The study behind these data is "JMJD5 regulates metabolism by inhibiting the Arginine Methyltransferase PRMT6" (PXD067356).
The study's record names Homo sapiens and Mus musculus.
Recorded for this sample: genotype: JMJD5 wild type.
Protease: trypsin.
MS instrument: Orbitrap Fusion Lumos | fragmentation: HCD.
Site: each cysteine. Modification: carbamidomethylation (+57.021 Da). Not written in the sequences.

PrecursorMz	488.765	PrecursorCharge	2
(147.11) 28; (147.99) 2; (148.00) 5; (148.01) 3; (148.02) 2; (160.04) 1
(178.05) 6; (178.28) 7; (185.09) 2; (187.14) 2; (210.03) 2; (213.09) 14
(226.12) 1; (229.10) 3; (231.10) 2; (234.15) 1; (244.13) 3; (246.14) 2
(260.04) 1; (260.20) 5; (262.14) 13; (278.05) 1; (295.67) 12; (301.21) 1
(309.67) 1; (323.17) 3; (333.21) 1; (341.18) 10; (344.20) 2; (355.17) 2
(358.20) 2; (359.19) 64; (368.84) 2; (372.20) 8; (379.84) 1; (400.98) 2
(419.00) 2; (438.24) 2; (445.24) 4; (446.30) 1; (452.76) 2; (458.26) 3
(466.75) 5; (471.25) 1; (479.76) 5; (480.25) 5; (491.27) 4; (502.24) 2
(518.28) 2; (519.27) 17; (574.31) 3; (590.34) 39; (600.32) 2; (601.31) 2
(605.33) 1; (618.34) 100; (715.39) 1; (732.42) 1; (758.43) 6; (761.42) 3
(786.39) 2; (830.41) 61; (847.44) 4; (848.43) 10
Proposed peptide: TNRFVPDK (confidence 99%)
Share of listed intensity explained: 78% | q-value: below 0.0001 | Order not fixed by the main ion series: none
Annotation:
(147.11) 28 y1; (147.99) 2 n/a; (148.00) 5 n/a; (148.01) 3 n/a; (148.02) 2 n/a; (160.04) 1 n/a
(178.05) 6 n/a; (178.28) 7 n/a; (185.09) 2 internal PD-CO; (187.14) 2 n/a; (210.03) 2 n/a; (213.09) 14 internal PD
(226.12) 1 n/a; (229.10) 3 n/a; (231.10) 2 n/a; (234.15) 1 n/a; (244.13) 3 y2-H2O; (246.14) 2 n/a
(260.04) 1 n/a; (260.20) 5 n/a; (262.14) 13 y2; (278.05) 1 n/a; (295.67) 12 n/a; (301.21) 1 n/a
(309.67) 1 b5++; (323.17) 3 n/a; (333.21) 1 n/a; (341.18) 10 y3-H2O; (344.20) 2 a3; (355.17) 2 b3-NH3
(358.20) 2 b6++; (359.19) 64 y3; (368.84) 2 n/a; (372.20) 8 b3; (379.84) 1 n/a; (400.98) 2 n/a
(419.00) 2 n/a; (438.24) 2 y7++; (445.24) 4 n/a; (446.30) 1 n/a; (452.76) 2 n/a; (458.26) 3 y4
(466.75) 5 n/a; (471.25) 1 n/a; (479.76) 5 precursor-H2O++; (480.25) 5 precursor-NH3++; (491.27) 4 a4; (502.24) 2 b4-NH3
(518.28) 2 n/a; (519.27) 17 b4; (574.31) 3 n/a; (590.34) 39 a5; (600.32) 2 b5-H2O; (601.31) 2 b5-NH3
(605.33) 1 y5; (618.34) 100 b5; (715.39) 1 b6; (732.42) 1 n/a; (758.43) 6 n/a; (761.42) 3 y6
(786.39) 2 n/a; (830.41) 61 b7; (847.44) 4 n/a; (848.43) 10 n/a